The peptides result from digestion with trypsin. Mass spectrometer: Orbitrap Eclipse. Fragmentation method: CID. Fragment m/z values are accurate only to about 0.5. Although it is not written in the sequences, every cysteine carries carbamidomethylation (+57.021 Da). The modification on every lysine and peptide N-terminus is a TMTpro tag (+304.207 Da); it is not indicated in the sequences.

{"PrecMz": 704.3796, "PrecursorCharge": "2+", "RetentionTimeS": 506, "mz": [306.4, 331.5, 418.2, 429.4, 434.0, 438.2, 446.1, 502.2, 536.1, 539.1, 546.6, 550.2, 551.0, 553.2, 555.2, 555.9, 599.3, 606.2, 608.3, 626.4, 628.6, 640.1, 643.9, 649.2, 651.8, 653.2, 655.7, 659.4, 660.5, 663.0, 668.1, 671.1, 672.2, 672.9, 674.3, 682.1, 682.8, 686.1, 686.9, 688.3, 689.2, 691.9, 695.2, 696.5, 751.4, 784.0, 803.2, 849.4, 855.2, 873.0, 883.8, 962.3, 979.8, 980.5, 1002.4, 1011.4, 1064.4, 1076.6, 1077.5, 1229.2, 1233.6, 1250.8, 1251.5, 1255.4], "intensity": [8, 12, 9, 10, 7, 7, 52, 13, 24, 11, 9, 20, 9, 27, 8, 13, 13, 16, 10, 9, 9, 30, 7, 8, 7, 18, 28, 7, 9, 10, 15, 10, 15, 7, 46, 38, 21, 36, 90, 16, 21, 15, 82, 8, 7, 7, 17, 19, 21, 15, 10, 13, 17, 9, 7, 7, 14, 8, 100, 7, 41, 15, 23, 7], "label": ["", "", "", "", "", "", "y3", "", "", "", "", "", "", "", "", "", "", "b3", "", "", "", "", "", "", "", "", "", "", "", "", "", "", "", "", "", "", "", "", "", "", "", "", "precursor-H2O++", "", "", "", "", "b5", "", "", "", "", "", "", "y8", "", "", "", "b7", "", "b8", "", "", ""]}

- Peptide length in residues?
  The peptide is 9 residues long.

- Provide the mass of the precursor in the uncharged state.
  In daltons, 1406.745, from (m/z − 1.00728) × 2.

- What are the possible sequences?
  TAEENLDRR
Probability correct: 0.95
Other contenders: none in contention